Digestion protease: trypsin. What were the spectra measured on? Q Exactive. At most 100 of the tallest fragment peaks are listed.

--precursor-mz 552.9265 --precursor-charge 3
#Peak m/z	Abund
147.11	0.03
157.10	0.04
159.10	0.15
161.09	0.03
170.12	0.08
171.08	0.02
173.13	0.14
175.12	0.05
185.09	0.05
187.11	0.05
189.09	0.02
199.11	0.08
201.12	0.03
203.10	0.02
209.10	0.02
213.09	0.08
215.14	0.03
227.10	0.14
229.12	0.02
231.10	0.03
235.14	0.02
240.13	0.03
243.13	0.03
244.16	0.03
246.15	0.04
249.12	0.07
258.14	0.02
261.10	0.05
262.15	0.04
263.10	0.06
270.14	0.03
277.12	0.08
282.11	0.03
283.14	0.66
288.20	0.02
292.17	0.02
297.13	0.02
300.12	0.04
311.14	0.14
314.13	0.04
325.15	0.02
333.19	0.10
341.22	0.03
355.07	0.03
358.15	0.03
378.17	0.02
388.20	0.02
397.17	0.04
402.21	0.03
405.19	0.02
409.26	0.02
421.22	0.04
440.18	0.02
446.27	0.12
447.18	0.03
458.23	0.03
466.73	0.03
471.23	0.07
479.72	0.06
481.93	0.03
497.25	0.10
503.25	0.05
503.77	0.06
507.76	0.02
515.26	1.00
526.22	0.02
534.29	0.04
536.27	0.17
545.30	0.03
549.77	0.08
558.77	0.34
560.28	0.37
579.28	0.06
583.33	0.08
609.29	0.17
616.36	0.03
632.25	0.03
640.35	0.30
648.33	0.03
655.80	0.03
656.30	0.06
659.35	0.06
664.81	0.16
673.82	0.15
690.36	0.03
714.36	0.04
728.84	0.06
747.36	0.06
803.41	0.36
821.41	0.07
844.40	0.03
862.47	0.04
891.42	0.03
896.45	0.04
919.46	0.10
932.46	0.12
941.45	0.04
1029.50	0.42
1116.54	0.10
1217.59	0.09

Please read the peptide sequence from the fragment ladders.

Since the precursor at m/z 552.9265 has charge 3+, its neutral mass is 1655.758 Da.

The y series is read from the C-terminus and starts from water plus a proton (19.018):
y1 175.12: +156.10 = R
y2 262.15: +87.03 = S
y3 333.19: +71.04 = A
y4 446.27: +113.08 = L/I
y5 583.33: +137.06 = H
y6 640.35: +57.02 = G
y7 803.41: +163.06 = Y
y8 932.46: +129.05 = E
y9 1029.50: +97.04 = P
y10 1116.54: +87.04 = S
y11 1217.59: +101.05 = T
The last y ion falls 439.17 short of MH+, which corresponds to a gap of unknown composition

b fragments, read from the N-terminus, starting with one proton (1.007):
b2 311.14: +310.13 = a gap (could be F + Y, in either order)
b3 440.18: +129.04 = E

Sequence with mass gaps: <310.13>ETSPEYGHLASR. Each L may be isoleucine.

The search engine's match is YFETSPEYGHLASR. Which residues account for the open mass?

YF weighs 310.132, for the gap of 310.13.
Total: 1655.758 Da calculated, 1655.758 Da from the precursor.

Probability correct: 99%
Fragment assignments: 157.10 int SP-CO | 161.09 int TS-CO | 171.08 int TS-H2O | 175.12 y1+ | 185.09 int SP | 189.09 int TS | 199.11 int PE-CO | 203.10 int ET-CO | 213.09 int ET-H2O | 227.10 int PE | 231.10 int ET | 249.12 int FE-CO | 262.15 y2+ | 277.12 int FE | 283.14 a2+ | 292.17 y5++ | 311.14 b2+ | 314.13 int SPE | 333.19 y3+ | 402.21 y7++ | 440.18 b3+ | 446.27 y4+ | 447.18 int PEYG | 466.73 y8++ | 471.23 int YGHL | 515.26 y9++ | 549.77 y10-H2O++ | 558.77 y10++ | 583.33 y5+ | 609.29 y11++ | 640.35 y6+ | 664.81 y12-H2O++ | 673.82 y12++ | 747.36 y13++ | 803.41 y7+ | 932.46 y8+ | 1029.50 y9+ | 1116.54 y10+ | 1217.59 y11+